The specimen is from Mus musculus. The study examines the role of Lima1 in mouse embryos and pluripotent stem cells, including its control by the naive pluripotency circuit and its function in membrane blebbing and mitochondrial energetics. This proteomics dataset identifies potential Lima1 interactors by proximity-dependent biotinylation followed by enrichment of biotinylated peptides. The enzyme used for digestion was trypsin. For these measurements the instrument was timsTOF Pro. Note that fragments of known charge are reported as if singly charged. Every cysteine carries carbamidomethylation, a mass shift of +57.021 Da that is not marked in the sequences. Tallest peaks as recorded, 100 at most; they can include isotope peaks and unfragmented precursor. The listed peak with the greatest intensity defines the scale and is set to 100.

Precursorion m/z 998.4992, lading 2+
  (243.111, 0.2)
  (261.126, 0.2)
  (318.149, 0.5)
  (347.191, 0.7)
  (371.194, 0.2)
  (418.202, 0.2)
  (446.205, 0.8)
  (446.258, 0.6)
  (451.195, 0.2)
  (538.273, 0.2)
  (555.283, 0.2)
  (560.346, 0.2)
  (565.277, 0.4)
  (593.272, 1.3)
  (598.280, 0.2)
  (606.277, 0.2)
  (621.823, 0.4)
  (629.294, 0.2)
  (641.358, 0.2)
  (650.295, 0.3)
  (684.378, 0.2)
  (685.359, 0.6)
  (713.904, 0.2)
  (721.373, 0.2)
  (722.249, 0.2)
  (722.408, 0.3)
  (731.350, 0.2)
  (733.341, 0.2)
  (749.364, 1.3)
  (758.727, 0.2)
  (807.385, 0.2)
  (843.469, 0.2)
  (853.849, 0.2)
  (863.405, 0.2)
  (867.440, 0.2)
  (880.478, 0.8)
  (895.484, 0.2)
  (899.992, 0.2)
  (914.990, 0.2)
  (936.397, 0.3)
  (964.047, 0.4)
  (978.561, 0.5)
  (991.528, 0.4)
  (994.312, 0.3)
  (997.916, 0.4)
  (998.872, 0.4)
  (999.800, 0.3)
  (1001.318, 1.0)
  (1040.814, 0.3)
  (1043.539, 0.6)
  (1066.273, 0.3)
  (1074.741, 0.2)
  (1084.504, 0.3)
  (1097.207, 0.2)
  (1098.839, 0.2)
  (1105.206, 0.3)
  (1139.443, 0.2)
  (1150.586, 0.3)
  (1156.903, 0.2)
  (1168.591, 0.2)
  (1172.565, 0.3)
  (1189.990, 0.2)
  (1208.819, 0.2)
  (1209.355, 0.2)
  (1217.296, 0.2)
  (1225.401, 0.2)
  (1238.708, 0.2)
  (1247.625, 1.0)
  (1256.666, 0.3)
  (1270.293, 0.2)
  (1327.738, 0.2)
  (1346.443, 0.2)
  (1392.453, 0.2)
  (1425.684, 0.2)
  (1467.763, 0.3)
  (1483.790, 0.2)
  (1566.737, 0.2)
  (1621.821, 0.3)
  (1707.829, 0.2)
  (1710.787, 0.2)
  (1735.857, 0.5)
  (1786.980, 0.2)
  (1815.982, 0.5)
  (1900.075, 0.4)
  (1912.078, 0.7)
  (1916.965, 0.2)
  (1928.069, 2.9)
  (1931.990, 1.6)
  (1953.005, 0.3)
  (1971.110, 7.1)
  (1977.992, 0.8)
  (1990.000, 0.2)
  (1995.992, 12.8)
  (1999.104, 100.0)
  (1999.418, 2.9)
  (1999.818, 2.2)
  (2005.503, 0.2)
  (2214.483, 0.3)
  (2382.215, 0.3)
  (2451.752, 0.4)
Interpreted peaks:
b2-H2O+: 243.111
b2+: 261.126
b3+: 318.149
y3+: 347.191
b4+: 446.205
y4+: 446.258
a5+: 565.277
b5+: 593.272
b6+: 650.295
a7+: 721.373
y6+: 722.408
b7-H2O+: 731.350
b7+: 749.364
y8+: 880.478
y9+: 1043.539
y11+: 1247.625
y16+: 1735.857
p+: 1995.992
Candidates, best first:
1. M(+15.99)IGQFGVGFYSAYLVAEK	60%
Neutral mass: 1994.984 Da